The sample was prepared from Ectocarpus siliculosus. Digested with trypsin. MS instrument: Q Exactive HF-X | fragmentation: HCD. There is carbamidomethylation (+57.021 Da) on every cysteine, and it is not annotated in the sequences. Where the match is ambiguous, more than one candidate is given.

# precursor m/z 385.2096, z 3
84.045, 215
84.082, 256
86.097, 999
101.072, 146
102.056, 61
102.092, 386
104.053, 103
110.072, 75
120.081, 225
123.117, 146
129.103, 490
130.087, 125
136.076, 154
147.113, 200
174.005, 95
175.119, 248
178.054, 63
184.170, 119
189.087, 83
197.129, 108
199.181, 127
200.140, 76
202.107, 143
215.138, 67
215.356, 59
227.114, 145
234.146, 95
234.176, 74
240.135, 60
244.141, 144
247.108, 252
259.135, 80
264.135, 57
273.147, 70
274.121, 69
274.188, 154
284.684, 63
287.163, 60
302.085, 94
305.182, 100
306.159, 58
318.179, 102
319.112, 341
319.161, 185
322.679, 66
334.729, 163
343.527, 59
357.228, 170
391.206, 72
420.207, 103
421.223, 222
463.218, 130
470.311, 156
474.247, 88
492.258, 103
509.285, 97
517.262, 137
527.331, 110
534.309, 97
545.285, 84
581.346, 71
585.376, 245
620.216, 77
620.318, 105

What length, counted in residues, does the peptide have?
9 residues long.

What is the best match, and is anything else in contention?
{"SRFTQLM(+15.99)VR": "99%"}

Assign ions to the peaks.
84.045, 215 imm Q-NH3
84.082, 256 ?
86.097, 999 imm L/I
101.072, 146 imm Q
102.056, 61 ?
102.092, 386 ?
104.053, 103 imm M
110.072, 75 ?
120.081, 225 imm F
123.117, 146 ?
129.103, 490 ?
130.087, 125 ?
136.076, 154 ?
147.113, 200 ?
174.005, 95 ?
175.119, 248 y1
178.054, 63 ?
184.170, 119 ?
189.087, 83 ?
197.129, 108 ?
199.181, 127 ?
200.140, 76 ?
202.107, 143 ?
215.138, 67 ?
215.356, 59 ?
227.114, 145 b2-NH3
234.146, 95 ?
234.176, 74 ?
240.135, 60 ?
244.141, 144 b2
247.108, 252 ?
259.135, 80 ?
264.135, 57 ?
273.147, 70 ?
274.121, 69 ?
274.188, 154 y2
284.684, 63 ?
287.163, 60 ?
302.085, 94 ?
305.182, 100 ?
306.159, 58 ?
318.179, 102 ?
319.112, 341 ?
319.161, 185 ?
322.679, 66 ?
334.729, 163 ?
343.527, 59 ?
357.228, 170 y3-CH4SO
391.206, 72 b3
420.207, 103 ?
421.223, 222 y3
463.218, 130 ?
470.311, 156 y4-CH4SO
474.247, 88 b4-H2O
492.258, 103 b4
509.285, 97 ?
517.262, 137 ?
527.331, 110 ?
534.309, 97 y4
545.285, 84 ?
581.346, 71 ?
585.376, 245 ?
620.216, 77 ?
620.318, 105 b5

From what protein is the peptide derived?
UDP-glucose 6-dehydrogenase (UGD, D7FGR7), residues 302 to 310.

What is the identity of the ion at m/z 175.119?
m/z 175.119 is identified as y1, representing the last residue (R), charge 1+.

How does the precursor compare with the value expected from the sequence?
Computed m/z 385.2097, giving -0.3 ppm error.

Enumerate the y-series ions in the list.
y1, y2, y3 and y4.